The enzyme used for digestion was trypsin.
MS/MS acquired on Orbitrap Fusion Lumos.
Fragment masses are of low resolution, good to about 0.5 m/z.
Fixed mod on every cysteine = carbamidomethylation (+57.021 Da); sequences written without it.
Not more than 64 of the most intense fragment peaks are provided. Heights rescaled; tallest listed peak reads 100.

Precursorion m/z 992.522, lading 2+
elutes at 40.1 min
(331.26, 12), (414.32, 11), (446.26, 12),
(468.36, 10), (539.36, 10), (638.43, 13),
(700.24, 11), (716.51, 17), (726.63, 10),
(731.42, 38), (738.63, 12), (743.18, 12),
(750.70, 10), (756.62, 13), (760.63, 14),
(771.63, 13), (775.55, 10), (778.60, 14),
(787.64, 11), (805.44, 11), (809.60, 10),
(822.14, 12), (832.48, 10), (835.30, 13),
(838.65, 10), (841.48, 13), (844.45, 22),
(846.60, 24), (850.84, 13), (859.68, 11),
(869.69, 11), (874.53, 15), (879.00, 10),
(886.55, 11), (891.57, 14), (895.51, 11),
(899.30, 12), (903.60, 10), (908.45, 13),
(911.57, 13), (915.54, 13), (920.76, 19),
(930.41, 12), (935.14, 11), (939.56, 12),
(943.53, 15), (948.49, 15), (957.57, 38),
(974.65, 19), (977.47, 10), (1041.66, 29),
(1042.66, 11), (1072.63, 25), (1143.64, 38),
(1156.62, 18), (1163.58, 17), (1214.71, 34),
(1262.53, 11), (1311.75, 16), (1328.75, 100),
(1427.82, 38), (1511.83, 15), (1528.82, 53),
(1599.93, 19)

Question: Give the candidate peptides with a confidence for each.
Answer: {"ALEAATVNAADLLGLDDVGR": "very high"}

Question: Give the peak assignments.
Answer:
| m/z | ion |
|---|---|
| 331.26 | y3 |
| 446.26 | y4 |
| 539.36 | b6-H2O |
| 638.43 | b7-H2O |
| 731.42 | y7 |
| 841.48 | b9 |
| 844.45 | y8 |
| 895.51 | b10-NH3 |
| 939.56 | y9-H2O |
| 957.57 | y9 |
| 1072.63 | y10 |
| 1143.64 | y11 |
| 1214.71 | y12 |
| 1311.75 | y13-NH3 |
| 1328.75 | y13 |
| 1427.82 | y14 |
| 1511.83 | y15-NH3 |
| 1528.82 | y15 |
| 1599.93 | y16 |

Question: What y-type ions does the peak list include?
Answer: y3, y4, y7, y8, y9, y10, y11, y12, y13, y14, y15 and y16.